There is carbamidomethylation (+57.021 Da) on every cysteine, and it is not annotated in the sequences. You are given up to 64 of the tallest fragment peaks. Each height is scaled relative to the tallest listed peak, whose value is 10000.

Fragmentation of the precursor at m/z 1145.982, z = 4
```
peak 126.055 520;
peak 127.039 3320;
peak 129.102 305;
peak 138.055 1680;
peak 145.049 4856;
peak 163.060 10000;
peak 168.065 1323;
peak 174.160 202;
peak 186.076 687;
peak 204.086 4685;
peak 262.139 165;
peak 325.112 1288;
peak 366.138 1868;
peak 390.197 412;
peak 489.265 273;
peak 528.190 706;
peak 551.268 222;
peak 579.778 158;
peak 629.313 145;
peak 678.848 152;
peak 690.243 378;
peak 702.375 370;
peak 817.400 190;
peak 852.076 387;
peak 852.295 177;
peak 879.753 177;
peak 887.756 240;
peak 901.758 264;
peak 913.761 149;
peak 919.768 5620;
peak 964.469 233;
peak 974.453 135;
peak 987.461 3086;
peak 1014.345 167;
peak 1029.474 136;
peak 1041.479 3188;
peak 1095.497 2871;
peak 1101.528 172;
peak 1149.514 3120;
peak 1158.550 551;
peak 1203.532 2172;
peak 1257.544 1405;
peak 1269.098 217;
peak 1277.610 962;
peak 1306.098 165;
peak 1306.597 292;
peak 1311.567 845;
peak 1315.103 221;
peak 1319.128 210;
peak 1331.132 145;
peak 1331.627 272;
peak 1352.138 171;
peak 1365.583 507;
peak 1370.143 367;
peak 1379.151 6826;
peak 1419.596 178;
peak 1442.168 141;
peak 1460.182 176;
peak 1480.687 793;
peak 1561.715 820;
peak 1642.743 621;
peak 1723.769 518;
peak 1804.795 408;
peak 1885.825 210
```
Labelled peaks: {"Y1++": 1379.151, "Y1+++": 919.768, "oxonium HexNAc": 204.086, "Y3+++": 1041.479, "Y5+++": 1149.514, "Y2+++": 987.461, "Y4+++": 1095.497, "oxonium HexHexNAc": 366.138, "oxonium HexNAc fragment": 138.055, "oxonium HexNAc-2H2O": 168.065, "Y0++": 1277.610, "Y3++": 1561.715, "Y2++": 1480.687, "oxonium Hex2HexNAc": 528.190, "oxonium HexNAc-H2O": 186.076, "Y4++": 1642.743, "y11": 1158.550, "Y5++": 1723.769, "y4": 390.197, "Y0+++": 852.076, "y7": 702.375, "y1-H2O": 129.102, "y5": 489.265, "y9": 964.469, "y10++": 551.268, "y8": 817.400, "y10": 1101.528, "y2": 262.139, "y11++": 579.778, "y13++": 678.848, "y12++": 629.313}
Peptide call: KYFGN(+2026.69)ETASAEVVGHFDNVVGADK - probable
PTMs: an N-glycan of composition HexNAc2Hex10 on N5 | Matched intensity: 59% | Bonds covered: 10 of 23 | Precursor neutral mass: 4579.899 Da | Order not fixed by the main ion series: K1-E11, N18-V19, G21-A22, D23-K24

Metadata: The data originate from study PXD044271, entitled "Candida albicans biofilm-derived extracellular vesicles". Biological source: Candida albicans. Conditions of this sample: strain: SC5314; material: biofilm-derived extracellular vesicles; medium: RPMI 1640 with HEPES; time: 48 h biofilm growth. Digestion was done with trypsin. Analysis was carried out on Q Exactive HF.